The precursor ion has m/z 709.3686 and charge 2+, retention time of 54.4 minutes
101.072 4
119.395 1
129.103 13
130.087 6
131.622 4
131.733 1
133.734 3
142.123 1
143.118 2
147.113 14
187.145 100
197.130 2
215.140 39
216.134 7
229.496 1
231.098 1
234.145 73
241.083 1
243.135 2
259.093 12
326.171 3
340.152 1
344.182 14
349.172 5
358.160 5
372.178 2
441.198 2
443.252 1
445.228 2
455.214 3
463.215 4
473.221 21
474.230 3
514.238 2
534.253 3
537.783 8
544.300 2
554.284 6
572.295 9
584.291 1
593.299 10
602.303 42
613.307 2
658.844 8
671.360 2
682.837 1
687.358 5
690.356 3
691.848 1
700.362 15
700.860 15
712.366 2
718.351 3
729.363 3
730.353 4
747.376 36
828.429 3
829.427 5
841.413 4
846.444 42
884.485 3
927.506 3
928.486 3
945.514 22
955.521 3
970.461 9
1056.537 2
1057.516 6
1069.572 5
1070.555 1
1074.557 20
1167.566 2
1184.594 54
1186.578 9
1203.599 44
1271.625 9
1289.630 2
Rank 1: TIEEVVGRANDSK (0.99)
Modified residues: none; Molecular formula: C58H100N18O23; Theoretical neutral mass: 1416.7209 Da; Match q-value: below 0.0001; Species: Mus musculus; Order not shown by the fragments: none
Identified fragments: 147.113 y1 | 234.145 y2 | 349.172 y3 | 463.215 y4 | 534.253 y5 | 690.356 y6 | 747.376 y7 | 846.444 y8 | 945.514 y9 | 1074.557 y10 | 537.783 y10++ | 1203.599 y11 | 602.303 y11++ | 658.844 y12++ | 215.140 b2 | 344.182 b3 | 473.221 b4 | 572.295 b5 | 671.360 b6 | 884.485 b8 | 955.521 b9 | 1069.572 b10 | 1184.594 b11 | 1271.625 b12 | 129.103 y1-H2O | 130.087 y1-NH3 | 216.134 y2-H2O | 729.363 y7-H2O | 730.353 y7-NH3 | 828.429 y8-H2O | 927.506 y9-H2O | 928.486 y9-NH3 | 1056.537 y10-H2O | 1186.578 y11-NH3 | 593.299 y11-H2O++ | 197.130 b2-H2O | 326.171 b3-H2O | 455.214 b4-H2O | 554.284 b5-H2O | 1167.566 b11-NH3 | 584.291 b11-NH3++ | 187.145 a2 | 445.228 a4 | 544.300 a5 | 700.362 precursor-H2O++ | 700.860 precursor-NH3++ | 231.098 int EE-CO | 241.083 int EE-H2O | 243.135 int IE | 259.093 int EE | 340.152 int EEV-H2O | 358.160 int EEV | 372.178 int IEE

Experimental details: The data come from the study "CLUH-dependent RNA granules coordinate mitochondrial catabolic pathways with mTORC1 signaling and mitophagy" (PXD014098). Organism(s): Mus musculus. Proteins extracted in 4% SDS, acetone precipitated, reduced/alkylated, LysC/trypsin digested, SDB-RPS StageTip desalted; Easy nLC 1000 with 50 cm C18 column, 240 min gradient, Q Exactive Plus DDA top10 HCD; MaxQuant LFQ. Recorded for this sample: material: primary hepatocytes; genotype: liver-specific Cluh knockout. Cleaved with trypsin. Fragmentation: HCD.